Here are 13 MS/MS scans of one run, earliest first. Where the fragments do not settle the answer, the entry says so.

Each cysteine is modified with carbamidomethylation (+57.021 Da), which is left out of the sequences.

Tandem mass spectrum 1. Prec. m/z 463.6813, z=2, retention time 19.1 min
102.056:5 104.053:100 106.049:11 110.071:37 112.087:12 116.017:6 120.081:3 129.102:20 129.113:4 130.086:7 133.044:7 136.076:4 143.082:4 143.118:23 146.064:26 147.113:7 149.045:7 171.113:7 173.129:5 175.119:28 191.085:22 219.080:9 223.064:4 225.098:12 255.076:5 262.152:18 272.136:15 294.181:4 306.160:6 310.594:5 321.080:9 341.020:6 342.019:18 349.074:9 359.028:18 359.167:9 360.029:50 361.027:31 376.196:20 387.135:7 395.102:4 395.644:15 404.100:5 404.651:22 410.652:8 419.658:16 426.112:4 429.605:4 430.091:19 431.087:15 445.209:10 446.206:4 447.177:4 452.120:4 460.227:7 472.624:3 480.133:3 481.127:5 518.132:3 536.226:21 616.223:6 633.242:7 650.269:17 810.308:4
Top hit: unassigned

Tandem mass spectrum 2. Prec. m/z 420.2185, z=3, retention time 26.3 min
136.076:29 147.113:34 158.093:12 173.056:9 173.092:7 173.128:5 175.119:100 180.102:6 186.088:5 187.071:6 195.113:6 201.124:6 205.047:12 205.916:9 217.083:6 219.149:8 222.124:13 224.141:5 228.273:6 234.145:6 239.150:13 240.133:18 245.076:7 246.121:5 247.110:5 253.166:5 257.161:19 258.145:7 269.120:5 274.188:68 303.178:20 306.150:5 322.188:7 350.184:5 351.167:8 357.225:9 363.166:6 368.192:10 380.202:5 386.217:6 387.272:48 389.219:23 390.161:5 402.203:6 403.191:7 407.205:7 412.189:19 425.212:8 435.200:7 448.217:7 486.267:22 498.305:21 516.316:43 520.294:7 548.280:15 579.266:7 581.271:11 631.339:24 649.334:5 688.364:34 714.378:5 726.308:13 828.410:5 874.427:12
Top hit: QKQGEGDEIVR
Reliability: almost certain, 99%
Calculated monoisotopic mass: 1257.6313 Da
Precursor error: +1.9 ppm
Matched intensity: 55%
Stretches of unproven order: Q1-K2, G4-E5
Annotated peaks:
136.076 29 none
147.113 34 none
158.093 12 y1-17
173.056 9 int. GD
173.092 7 none
173.128 5 none
175.119 100 y1
180.102 6 none
186.088 5 int. QG
187.071 6 int. GE
195.113 6 none
201.124 6 none
205.047 12 none
205.916 9 none
217.083 6 int. DE-28
219.149 8 none
222.124 13 none
224.141 5 none
228.273 6 none
234.145 6 none
239.150 13 b2-18
240.133 18 b2-17
245.076 7 int. DE
246.121 5 none
247.110 5 none
253.166 5 none
257.161 19 b2
258.145 7 none
269.120 5 none
274.188 68 y2
303.178 20 none
306.150 5 none
322.188 7 none
350.184 5 none
351.167 8 none
357.225 9 a3
363.166 6 b7-18(2+)
368.192 10 b3-17
380.202 5 none
386.217 6 none
387.272 48 y3
389.219 23 none
390.161 5 none
402.203 6 none
403.191 7 none
407.205 7 none
412.189 19 none
425.212 8 b4-17
435.200 7 none
448.217 7 none
486.267 22 none
498.305 21 y4-18
516.316 43 y4
520.294 7 none
548.280 15 none
579.266 7 none
581.271 11 none
631.339 24 y5
649.334 5 none
688.364 34 y6
714.378 5 none
726.308 13 b7-17
828.410 5 none
874.427 12 y8

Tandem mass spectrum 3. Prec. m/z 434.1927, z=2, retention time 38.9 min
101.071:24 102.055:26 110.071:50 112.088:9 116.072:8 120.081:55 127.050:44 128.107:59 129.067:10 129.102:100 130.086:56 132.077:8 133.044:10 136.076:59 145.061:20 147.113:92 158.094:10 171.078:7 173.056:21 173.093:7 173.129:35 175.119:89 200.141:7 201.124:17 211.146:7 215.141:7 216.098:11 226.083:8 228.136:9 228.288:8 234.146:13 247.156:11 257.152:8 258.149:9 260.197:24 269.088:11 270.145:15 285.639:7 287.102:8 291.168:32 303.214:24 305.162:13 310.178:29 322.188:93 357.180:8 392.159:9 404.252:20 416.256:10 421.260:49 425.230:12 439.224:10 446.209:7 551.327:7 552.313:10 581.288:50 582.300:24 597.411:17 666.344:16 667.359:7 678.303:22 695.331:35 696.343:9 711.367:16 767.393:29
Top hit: GDNCVFR
Reliability: more likely than not, 80%
Annotated peaks:
101.071 24 none
102.055 26 none
110.071 50 none
112.088 9 R-17 immonium
116.072 8 none
120.081 55 F immonium
127.050 44 none
128.107 59 none
129.067 10 none
129.102 100 none
130.086 56 none
132.077 8 none
133.044 10 C(cam) immonium
136.076 59 none
145.061 20 a2
147.113 92 none
158.094 10 y1-17
171.078 7 none
173.056 21 b2
173.093 7 none
173.129 35 none
175.119 89 y1
200.141 7 none
201.124 17 none
211.146 7 none
215.141 7 none
216.098 11 none
226.083 8 none
228.136 9 none
228.288 8 none
234.146 13 none
247.156 11 none
257.152 8 none
258.149 9 none
260.197 24 none
269.088 11 b3-18
270.145 15 none
285.639 7 none
287.102 8 b3
291.168 32 none
303.214 24 none
305.162 13 y2-17
310.178 29 none
322.188 93 y2
357.180 8 none
392.159 9 none
404.252 20 none
416.256 10 none
421.260 49 y3
425.230 12 none
439.224 10 none
446.209 7 none
551.327 7 none
552.313 10 none
581.288 50 y4
582.300 24 none
597.411 17 none
666.344 16 none
667.359 7 none
678.303 22 y5-17
695.331 35 y5
696.343 9 none
711.367 16 none
767.393 29 none

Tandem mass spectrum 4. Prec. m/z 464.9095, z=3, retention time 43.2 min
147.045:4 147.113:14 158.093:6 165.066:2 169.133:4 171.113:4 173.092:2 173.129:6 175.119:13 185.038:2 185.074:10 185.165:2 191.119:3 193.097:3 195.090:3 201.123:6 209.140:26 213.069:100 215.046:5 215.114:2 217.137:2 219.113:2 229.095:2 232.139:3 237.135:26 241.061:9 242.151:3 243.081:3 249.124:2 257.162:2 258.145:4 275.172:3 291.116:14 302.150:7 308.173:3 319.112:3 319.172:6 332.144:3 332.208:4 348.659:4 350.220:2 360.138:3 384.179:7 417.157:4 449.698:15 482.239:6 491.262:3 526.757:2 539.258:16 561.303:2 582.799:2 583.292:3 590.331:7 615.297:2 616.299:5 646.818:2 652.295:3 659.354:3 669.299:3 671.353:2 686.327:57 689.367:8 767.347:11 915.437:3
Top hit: AVIGHGIEPEDQK
Reliability: more likely than not, 70%
Annotated peaks:
147.045 4 none
147.113 14 y1
158.093 6 none
165.066 2 none
169.133 4 none
171.113 4 b2
173.092 2 none
173.129 6 none
175.119 13 none
185.038 2 none
185.074 10 none
185.165 2 none
191.119 3 none
193.097 3 none
195.090 3 none
201.123 6 none
209.140 26 none
213.069 100 none
215.046 5 none
215.114 2 none
217.137 2 none
219.113 2 none
229.095 2 none
232.139 3 none
237.135 26 none
241.061 9 none
242.151 3 none
243.081 3 none
249.124 2 none
257.162 2 y2-18
258.145 4 y2-17
275.172 3 y2
291.116 14 none
302.150 7 none
308.173 3 none
319.112 3 none
319.172 6 none
332.144 3 none
332.208 4 none
348.659 4 none
350.220 2 none
360.138 3 none
384.179 7 none
417.157 4 none
449.698 15 none
482.239 6 none
491.262 3 none
526.757 2 y9(2+)
539.258 16 none
561.303 2 none
582.799 2 none
583.292 3 none
590.331 7 none
615.297 2 b12-17(2+)
616.299 5 y5
646.818 2 none
652.295 3 none
659.354 3 none
669.299 3 none
671.353 2 none
686.327 57 none
689.367 8 none
767.347 11 none
915.437 3 y8

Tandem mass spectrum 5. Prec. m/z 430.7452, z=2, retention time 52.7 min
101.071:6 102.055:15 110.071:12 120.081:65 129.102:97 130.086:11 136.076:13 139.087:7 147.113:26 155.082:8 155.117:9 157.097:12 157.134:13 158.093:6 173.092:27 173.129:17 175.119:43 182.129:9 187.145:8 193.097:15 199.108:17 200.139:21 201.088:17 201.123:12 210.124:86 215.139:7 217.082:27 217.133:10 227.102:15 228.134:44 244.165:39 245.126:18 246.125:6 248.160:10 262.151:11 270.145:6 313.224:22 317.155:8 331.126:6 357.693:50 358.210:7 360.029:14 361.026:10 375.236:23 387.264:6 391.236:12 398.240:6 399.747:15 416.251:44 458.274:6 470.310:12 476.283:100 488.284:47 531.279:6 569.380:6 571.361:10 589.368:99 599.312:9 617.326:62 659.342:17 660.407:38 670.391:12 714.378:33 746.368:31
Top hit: unidentified

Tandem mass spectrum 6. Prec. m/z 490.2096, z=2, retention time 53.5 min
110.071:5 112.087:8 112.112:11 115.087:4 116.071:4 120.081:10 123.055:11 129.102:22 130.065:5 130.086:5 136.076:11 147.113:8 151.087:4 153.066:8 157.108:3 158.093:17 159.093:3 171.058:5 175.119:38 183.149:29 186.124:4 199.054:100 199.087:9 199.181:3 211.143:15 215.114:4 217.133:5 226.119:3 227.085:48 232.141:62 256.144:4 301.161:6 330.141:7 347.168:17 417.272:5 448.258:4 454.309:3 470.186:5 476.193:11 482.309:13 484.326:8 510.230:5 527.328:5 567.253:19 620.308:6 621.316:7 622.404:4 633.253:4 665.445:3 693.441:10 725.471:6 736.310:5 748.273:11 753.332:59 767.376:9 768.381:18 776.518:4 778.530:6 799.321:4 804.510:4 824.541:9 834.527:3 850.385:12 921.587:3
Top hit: DGEAPYDGR
Reliability: about even, 40%
Annotated peaks:
110.071 5 none
112.087 8 R-17 immonium
112.112 11 none
115.087 4 none
116.071 4 none
120.081 10 none
123.055 11 none
129.102 22 none
130.065 5 none
130.086 5 none
136.076 11 Y immonium
147.113 8 none
151.087 4 none
153.066 8 none
157.108 3 y1-18
158.093 17 y1-17
159.093 3 none
171.058 5 none
175.119 38 y1
183.149 29 none
186.124 4 none
199.054 100 none
199.087 9 none
199.181 3 none
211.143 15 none
215.114 4 y2-17
217.133 5 none
226.119 3 none
227.085 48 none
232.141 62 y2
256.144 4 none
301.161 6 none
330.141 7 y3-17
347.168 17 y3
417.272 5 none
448.258 4 none
454.309 3 none
470.186 5 b5
476.193 11 none
482.309 13 none
484.326 8 none
510.230 5 y4
527.328 5 none
567.253 19 none
620.308 6 none
621.316 7 none
622.404 4 none
633.253 4 b6
665.445 3 none
693.441 10 none
725.471 6 none
736.310 5 none
748.273 11 b7
753.332 59 none
767.376 9 none
768.381 18 none
776.518 4 none
778.530 6 none
799.321 4 none
804.510 4 none
824.541 9 none
834.527 3 none
850.385 12 none
921.587 3 none
Likely co-fragmented peptide: RVVVPAALR (2+, m/z 490.82): 527.328 is y5 | 622.404 is b6 | 693.441 is b7 | 725.471 is y7 | 824.541 is y8

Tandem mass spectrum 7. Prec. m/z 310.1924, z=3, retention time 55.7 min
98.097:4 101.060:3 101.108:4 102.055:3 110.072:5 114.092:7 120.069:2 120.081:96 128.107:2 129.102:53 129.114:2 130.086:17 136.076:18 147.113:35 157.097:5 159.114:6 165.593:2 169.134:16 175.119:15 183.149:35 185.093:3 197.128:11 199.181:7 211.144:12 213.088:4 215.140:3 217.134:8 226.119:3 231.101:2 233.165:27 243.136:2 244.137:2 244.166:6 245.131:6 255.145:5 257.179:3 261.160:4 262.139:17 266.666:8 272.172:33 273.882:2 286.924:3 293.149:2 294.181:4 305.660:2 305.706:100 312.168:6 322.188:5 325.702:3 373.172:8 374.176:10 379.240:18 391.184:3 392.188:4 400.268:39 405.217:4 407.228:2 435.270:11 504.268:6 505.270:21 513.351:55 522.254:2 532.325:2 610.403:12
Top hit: unassigned

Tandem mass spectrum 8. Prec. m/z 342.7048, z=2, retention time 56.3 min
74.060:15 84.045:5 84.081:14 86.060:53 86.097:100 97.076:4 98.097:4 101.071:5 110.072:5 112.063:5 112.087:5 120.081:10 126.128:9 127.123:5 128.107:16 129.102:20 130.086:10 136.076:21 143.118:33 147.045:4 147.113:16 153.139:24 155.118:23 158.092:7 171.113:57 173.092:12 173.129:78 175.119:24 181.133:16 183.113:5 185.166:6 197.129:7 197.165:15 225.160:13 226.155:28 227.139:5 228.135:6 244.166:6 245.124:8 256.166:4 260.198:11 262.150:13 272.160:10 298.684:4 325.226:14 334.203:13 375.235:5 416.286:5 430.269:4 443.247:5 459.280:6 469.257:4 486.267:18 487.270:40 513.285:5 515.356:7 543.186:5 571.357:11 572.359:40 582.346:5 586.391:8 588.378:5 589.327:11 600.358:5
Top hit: no peptide assigned

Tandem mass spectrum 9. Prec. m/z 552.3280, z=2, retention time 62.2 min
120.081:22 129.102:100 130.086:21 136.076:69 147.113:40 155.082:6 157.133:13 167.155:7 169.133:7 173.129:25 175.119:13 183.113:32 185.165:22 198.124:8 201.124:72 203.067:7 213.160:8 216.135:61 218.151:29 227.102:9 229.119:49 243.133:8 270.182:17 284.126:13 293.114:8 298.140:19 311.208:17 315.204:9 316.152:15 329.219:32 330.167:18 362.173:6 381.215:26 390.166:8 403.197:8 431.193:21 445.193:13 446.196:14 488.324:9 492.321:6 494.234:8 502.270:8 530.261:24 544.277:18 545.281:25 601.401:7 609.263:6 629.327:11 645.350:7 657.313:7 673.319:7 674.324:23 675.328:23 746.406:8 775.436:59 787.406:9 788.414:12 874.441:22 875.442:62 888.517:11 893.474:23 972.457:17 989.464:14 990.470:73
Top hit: SKIPADFVVK
Reliability: more likely than not, 75%
Annotated peaks:
120.081 22 F immonium
129.102 100 y1-18
130.086 21 y1-17
136.076 69 none
147.113 40 y1
155.082 6 none
157.133 13 none
167.155 7 none
169.133 7 none
173.129 25 none
175.119 13 none
183.113 32 none
185.165 22 none
198.124 8 b2-18
201.124 72 none
203.067 7 none
213.160 8 none
216.135 61 b2
218.151 29 none
227.102 9 none
229.119 49 none
243.133 8 none
270.182 17 none
284.126 13 int. PAD
293.114 8 none
298.140 19 none
311.208 17 b3-18
315.204 9 none
316.152 15 none
329.219 32 b3
330.167 18 none
362.173 6 int. DFV
381.215 26 none
390.166 8 none
403.197 8 none
431.193 21 int. PADF
445.193 13 none
446.196 14 none
488.324 9 none
492.321 6 y4
494.234 8 none
502.270 8 none
530.261 24 int. PADFV
544.277 18 none
545.281 25 none
601.401 7 none
609.263 6 none
629.327 11 int. PADFVV
645.350 7 none
657.313 7 none
673.319 7 none
674.324 23 none
675.328 23 none
746.406 8 none
775.436 59 y7
787.406 9 none
788.414 12 none
874.441 22 none
875.442 62 none
888.517 11 y8
893.474 23 none
972.457 17 none
989.464 14 none
990.470 73 none
Likely co-fragmented peptide: IDSLEYYAK (2+, m/z 551.28): 218.151 is y2 | 229.119 is b2 | 316.152 is b3 | 381.215 is y3 | 544.277 is y4 | 673.319 is y5

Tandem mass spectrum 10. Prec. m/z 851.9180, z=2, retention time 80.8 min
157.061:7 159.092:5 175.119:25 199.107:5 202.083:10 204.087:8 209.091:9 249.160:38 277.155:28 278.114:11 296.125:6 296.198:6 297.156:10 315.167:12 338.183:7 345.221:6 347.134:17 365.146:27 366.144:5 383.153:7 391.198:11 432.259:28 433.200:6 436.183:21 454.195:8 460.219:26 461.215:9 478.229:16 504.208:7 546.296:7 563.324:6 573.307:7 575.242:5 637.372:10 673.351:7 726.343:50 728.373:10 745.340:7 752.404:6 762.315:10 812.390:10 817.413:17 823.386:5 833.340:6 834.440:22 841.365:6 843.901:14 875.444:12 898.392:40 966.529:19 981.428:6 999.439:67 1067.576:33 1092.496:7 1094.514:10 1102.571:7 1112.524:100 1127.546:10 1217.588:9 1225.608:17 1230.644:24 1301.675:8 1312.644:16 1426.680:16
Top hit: unknown

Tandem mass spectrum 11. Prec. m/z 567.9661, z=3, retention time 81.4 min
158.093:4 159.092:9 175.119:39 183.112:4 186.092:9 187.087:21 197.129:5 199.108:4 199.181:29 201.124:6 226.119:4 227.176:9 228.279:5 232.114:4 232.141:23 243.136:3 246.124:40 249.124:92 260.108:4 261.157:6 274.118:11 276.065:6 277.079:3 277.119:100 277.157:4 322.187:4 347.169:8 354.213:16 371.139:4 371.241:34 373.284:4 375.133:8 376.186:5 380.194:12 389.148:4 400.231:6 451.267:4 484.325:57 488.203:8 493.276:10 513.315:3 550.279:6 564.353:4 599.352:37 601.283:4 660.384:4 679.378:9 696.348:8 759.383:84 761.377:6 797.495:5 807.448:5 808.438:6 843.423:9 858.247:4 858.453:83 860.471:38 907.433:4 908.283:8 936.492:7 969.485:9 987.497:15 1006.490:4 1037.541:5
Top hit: HELIISNSEDLYIR
Reliability: about even, 55%
Annotated peaks:
158.093 4 y1-17
159.092 9 none
175.119 39 y1
183.112 4 none
186.092 9 none
187.087 21 none
197.129 5 none
199.108 4 none
199.181 29 none
201.124 6 none
226.119 4 none
227.176 9 none
228.279 5 none
232.114 4 none
232.141 23 none
243.136 3 none
246.124 40 none
249.124 92 none
260.108 4 none
261.157 6 none
274.118 11 none
276.065 6 none
277.079 3 none
277.119 100 none
277.157 4 none
322.187 4 none
347.169 8 none
354.213 16 none
371.139 4 none
371.241 34 none
373.284 4 none
375.133 8 none
376.186 5 none
380.194 12 b3
389.148 4 none
400.231 6 none
451.267 4 y3
484.325 57 none
488.203 8 none
493.276 10 b4
513.315 3 none
550.279 6 none
564.353 4 y4
599.352 37 none
601.283 4 none
660.384 4 none
679.378 9 y5
696.348 8 none
759.383 84 none
761.377 6 none
797.495 5 none
807.448 5 none
808.438 6 none
843.423 9 none
858.247 4 none
858.453 83 none
860.471 38 none
907.433 4 none
908.283 8 none
936.492 7 none
969.485 9 none
987.497 15 none
1006.490 4 b9-17
1037.541 5 none
Likely co-fragmented peptide: FEVCDLPVR (2+, m/z 567.78): 277.119 is b2 | 371.241 is y3 | 376.186 is b3 | 484.325 is y4 | 599.352 is y5 | 759.383 is y6 | 858.453 is y7 | 987.497 is y8

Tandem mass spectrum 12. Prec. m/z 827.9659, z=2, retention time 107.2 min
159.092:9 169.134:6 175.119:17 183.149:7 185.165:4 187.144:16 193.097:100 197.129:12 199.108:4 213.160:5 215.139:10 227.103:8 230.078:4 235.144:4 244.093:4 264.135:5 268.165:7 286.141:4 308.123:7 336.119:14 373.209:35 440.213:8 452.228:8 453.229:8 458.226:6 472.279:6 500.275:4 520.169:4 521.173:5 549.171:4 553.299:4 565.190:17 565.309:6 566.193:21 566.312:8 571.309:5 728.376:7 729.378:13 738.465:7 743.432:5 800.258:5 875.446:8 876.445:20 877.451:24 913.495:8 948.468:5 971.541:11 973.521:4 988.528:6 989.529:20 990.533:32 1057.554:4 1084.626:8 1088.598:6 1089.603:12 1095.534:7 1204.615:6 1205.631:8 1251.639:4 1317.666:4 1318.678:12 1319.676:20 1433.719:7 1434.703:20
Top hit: ITADGLIEVTGLVPEK
Reliability: highly likely, 90%
Calculated monoisotopic mass: 1653.9189 Da
Precursor error: -1.0 ppm
Matched intensity: 19%
Stretches of unproven order: I1-T2, A3-G5, E8-V9, T10-L12, P14-K16
Annotated peaks:
159.092 9 none
169.134 6 none
175.119 17 none
183.149 7 none
185.165 4 none
187.144 16 a2
193.097 100 none
197.129 12 b2-18
199.108 4 none
213.160 5 none
215.139 10 b2
227.103 8 none
230.078 4 none
235.144 4 none
244.093 4 none
264.135 5 none
268.165 7 b3-18
286.141 4 none
308.123 7 none
336.119 14 none
373.209 35 y3
440.213 8 b5-18
452.228 8 none
453.229 8 none
458.226 6 b5
472.279 6 y4
500.275 4 none
520.169 4 none
521.173 5 none
549.171 4 none
553.299 4 b6-18
565.190 17 none
565.309 6 none
566.193 21 none
566.312 8 none
571.309 5 b6
728.376 7 none
729.378 13 none
738.465 7 none
743.432 5 y7
800.258 5 none
875.446 8 none
876.445 20 none
877.451 24 none
913.495 8 none
948.468 5 none
971.541 11 y9
973.521 4 none
988.528 6 none
989.529 20 none
990.533 32 none
1057.554 4 none
1084.626 8 y10
1088.598 6 none
1089.603 12 none
1095.534 7 none
1204.615 6 none
1205.631 8 none
1251.639 4 none
1317.666 4 none
1318.678 12 none
1319.676 20 none
1433.719 7 none
1434.703 20 none

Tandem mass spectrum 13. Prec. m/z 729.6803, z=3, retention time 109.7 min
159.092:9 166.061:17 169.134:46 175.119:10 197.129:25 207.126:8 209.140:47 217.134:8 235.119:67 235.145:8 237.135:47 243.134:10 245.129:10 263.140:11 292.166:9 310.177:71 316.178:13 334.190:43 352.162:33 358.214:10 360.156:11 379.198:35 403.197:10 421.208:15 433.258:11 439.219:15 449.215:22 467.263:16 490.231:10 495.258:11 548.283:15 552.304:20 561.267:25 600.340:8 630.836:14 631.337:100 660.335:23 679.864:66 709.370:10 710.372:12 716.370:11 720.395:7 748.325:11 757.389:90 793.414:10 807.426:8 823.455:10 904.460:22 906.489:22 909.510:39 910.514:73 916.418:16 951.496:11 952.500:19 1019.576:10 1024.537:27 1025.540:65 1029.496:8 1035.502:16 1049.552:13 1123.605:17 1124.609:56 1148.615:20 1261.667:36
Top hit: no confident match

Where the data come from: Species: Bombyx mori. Experimental condition: material: whole animal; time: egg, freshly laid (white); stage: egg. The protein sample was treated with trypsin for digestion. Tandem mass spectra were obtained on Orbitrap Exploris 480 by means of HCD fragmentation.